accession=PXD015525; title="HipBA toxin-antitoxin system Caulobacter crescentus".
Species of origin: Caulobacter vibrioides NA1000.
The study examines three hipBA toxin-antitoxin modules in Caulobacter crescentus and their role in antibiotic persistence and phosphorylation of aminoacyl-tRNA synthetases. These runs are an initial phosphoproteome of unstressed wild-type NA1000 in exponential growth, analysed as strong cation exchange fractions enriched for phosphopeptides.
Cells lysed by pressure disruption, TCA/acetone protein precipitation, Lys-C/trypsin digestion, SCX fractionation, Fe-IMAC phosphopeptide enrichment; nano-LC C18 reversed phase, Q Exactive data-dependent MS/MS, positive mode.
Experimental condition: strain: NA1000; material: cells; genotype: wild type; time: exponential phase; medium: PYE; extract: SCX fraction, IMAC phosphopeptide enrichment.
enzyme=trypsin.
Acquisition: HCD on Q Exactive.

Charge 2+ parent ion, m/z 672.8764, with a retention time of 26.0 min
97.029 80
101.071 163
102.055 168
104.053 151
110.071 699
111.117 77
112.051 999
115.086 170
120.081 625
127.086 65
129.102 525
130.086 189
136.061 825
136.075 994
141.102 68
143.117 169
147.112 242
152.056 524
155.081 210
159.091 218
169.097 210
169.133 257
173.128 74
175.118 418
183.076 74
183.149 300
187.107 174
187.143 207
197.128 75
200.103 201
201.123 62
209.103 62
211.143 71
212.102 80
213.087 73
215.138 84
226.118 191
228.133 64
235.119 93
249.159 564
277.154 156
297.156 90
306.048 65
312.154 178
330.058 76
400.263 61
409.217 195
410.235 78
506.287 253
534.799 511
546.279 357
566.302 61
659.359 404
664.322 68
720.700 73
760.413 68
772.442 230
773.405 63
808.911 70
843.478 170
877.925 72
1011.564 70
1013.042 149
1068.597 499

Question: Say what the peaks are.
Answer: 175.118: y1 +R, 409.217: y3 +AY, 546.279: y4 +H, 659.359: y5 +L, 772.442: y6 +L, 843.478: y7 +A, 1011.564: y9 +PA, 506.287: y9++, 1068.597: y10 +G, 534.799: y10++, 277.154: b2 +YL, 249.159: a2, 226.118: internal GPA, 297.156: internal GPAA, 110.071: imm H, 136.075: imm Y

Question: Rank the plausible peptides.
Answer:
1. YLGPAALLHAYR: 99%

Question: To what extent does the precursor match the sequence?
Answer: Expected m/z 672.8748; deviation +2.4 ppm.